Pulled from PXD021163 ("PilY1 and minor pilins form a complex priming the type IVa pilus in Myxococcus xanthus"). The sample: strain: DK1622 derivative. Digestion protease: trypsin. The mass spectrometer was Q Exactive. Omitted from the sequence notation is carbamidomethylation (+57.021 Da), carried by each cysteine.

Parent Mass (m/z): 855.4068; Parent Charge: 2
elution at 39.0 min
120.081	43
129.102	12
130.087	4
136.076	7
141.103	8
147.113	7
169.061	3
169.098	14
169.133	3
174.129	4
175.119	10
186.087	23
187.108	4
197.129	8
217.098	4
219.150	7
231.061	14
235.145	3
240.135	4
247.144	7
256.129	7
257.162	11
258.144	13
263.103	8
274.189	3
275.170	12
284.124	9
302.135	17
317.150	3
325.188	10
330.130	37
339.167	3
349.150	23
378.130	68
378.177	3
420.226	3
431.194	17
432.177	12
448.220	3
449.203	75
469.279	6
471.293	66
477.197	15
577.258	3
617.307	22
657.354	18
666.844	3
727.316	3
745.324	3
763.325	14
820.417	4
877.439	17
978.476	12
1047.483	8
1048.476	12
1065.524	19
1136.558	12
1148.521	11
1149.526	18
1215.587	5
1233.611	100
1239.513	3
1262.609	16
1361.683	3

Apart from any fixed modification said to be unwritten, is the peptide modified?
Yep: deamidation on N2.

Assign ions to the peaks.
Imm-F (120.081); y1-H2O (129.102); y1-NH3 (130.087); Imm-Y (136.076); internal PA-CO (141.103); y1 (147.113); internal PA (169.098); internal VP-CO (169.133); internal VP (197.129); internal N(deam)D (231.061); internal PAS (256.129); y2-H2O (257.162); y2-NH3 (258.144); b2 (263.103); y2 (275.170); internal GEP (284.124); internal PVQ (325.188); internal N(deam)DV (330.130); b3 (378.130); a4 (449.203); y4 (471.293); b4 (477.197); internal PASTGY (577.258); y12++ (617.307); y6 (657.354); y13++ (666.844); y7 (820.417); y8 (877.439); y9 (978.476); y10-NH3 (1048.476); y10 (1065.524); y11 (1136.558); y12-H2O (1215.587); y12 (1233.611); b12 (1239.513)

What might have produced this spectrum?
FN(deam)DVPASTGYGEPVQK (prob. 99%)

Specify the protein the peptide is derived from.
DNA topoisomerase (ATP-hydrolyzing) (MXAN_2485, Q1D9G9), residues 618 to 633.